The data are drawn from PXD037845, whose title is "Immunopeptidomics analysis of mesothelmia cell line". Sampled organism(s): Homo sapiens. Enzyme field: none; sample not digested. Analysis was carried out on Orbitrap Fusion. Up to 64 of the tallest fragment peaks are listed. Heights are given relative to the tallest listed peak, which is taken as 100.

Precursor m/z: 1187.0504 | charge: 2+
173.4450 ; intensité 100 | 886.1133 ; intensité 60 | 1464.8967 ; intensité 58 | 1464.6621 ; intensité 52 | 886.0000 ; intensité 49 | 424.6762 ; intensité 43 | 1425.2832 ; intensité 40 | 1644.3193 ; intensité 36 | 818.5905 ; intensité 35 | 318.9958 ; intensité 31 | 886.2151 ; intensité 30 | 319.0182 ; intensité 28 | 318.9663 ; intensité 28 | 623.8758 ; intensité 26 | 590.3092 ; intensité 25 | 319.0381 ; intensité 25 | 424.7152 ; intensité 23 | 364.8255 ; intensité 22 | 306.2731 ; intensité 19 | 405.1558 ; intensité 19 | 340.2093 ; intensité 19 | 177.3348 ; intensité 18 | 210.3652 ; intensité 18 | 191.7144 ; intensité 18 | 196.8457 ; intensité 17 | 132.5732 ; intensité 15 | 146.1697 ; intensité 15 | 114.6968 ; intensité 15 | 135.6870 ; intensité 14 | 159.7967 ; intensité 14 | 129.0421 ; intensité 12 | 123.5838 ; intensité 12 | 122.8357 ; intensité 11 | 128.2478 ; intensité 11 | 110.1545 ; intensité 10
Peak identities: no ion series assigned
Leading candidate: not identified
Observed mass: 2372.086 Da